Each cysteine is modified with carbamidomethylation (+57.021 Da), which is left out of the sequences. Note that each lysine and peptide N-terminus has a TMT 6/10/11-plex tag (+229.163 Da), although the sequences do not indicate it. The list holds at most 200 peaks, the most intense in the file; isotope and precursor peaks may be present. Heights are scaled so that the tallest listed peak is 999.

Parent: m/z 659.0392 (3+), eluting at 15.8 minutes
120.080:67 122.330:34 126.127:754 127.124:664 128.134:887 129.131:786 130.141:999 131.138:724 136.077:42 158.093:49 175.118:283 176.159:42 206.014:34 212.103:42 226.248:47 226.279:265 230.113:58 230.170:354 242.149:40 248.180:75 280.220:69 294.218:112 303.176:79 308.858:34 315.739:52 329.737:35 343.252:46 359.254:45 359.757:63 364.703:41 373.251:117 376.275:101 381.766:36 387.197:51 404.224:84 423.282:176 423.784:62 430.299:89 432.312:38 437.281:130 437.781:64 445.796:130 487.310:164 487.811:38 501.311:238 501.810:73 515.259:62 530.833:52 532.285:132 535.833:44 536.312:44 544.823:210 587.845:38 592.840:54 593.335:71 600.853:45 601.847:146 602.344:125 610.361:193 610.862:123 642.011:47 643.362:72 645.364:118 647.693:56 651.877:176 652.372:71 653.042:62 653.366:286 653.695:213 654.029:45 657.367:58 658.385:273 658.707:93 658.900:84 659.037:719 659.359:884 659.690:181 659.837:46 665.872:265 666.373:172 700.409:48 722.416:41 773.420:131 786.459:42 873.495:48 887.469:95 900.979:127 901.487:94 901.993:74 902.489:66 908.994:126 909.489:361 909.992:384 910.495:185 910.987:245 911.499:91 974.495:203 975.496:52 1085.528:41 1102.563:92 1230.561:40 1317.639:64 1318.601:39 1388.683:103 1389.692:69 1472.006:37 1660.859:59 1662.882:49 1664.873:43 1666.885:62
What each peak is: 175.118 y1 +R, 303.176 y2 +Q, 404.224 y3 +T, 532.285 y4 +Q, 645.364 y5 +I, 773.420 y6 +Q, 887.469 y7 +N, 974.495 y8 +S, 1102.563 y9 +Q, 1317.639 y11 +SQ, 1388.683 y12 +A, 294.218 b1++ +K, 329.737 b2++ +A, 373.251 b3++ +S, 437.281 b4++ +Q, 501.311 b5++ +Q, 544.823 b6++ +S, 601.847 b7++ +N, 665.872 b8++ +Q, 722.416 b9++ +I, 786.459 b10++ +Q, 158.093 y1-NH3, 387.197 y3-NH3, 515.259 y4-NH3, 1085.528 y9-NH3, 536.312 b6-NH3++, 592.840 b7-H2O++, 593.335 b7-NH3++, 657.367 b8-NH3++, 653.042 precursor-H2O+++, 653.366 precursor-NH3+++, 659.037 precursor+++, 212.103 int(QT-H2O), 230.113 int(QT), 242.149 int(QI), 230.170 intact tag, 126.127 reporter, 127.124 reporter, 128.134 reporter, 129.131 reporter, 130.141 reporter, 131.138 reporter, 437.781 b4++ isotope, 501.810 b5++ isotope, 602.344 b7++ isotope, 653.695 precursor-NH3+++ isotope, 654.029 precursor-NH3+++ 2nd isotope, 666.373 b8++ isotope, 975.496 y8 isotope, 1389.692 y12 isotope
Proposed peptide: KASQQSNQIQTQR
Probability correct: 99%
Close rivals: nothing close
PTMs: only the fixed ones; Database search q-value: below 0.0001; Organism: Homo sapiens; Observed mass: 1974.096 Da

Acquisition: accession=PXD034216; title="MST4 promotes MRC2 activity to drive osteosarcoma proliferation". Sample origin: Homo sapiens. Sample details: strain: SaOS-2; material: osteosarcoma cells; tmt mix: MST4 overexpression and empty vector control, three replicates each. The peptides result from digestion with trypsin. MS2 spectra: HCD, acquired on Orbitrap Fusion.